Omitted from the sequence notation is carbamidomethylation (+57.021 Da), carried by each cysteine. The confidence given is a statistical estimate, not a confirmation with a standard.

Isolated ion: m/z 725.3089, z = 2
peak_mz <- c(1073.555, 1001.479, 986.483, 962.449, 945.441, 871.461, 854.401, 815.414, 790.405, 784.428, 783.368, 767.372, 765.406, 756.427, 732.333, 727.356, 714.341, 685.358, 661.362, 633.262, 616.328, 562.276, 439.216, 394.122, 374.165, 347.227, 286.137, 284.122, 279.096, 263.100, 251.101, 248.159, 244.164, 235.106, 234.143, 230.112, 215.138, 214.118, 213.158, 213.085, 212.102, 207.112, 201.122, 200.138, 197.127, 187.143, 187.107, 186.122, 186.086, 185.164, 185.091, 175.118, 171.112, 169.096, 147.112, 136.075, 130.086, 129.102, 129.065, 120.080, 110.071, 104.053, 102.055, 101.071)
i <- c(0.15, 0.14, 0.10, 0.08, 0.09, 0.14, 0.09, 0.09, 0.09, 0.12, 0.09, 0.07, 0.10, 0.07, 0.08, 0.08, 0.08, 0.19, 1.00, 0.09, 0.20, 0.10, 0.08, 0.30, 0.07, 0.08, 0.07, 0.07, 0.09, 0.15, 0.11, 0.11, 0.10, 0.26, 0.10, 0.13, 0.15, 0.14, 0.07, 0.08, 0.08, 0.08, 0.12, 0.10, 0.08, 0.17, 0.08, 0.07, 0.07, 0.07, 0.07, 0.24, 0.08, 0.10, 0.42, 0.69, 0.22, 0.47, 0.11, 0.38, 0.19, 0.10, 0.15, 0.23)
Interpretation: YDDMAAAM[+15.9949]MSVTK (0.55) / YDDMAAAMM[+15.9949]SVTK (0.35)
Organism: Sparus aurata
Interpreted peaks, assuming the first: immonium M (104.053) | y1-H2O+ (129.102) | y1-NH3+ (130.086) | immonium Y (136.075) | y1+ (147.112) | internal-AAA (214.118) | y2+ (248.159) | a2+ (251.101) | b2+ (279.096) | y3+ (347.227) | b3+ (394.122) | y7+ (783.368) | y8-CH4SO+ (790.405) | y8+ (854.401)
Likely interfering peptide: DRTQIAVSPNNNVVNIYEK, charge 3, m/z 725.38; its peaks: y3+ (439.216) | b6+ (685.358) | y6+ (765.406) | b7+ (784.428) | b8+ (871.461)

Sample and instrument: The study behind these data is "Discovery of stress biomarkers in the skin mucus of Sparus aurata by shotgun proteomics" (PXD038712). Material from Sparus aurata was analysed. Sample details: material: skin mucus; treatment: hypoxia. Digestion: trypsin. Instrument for these spectra: Q Exactive.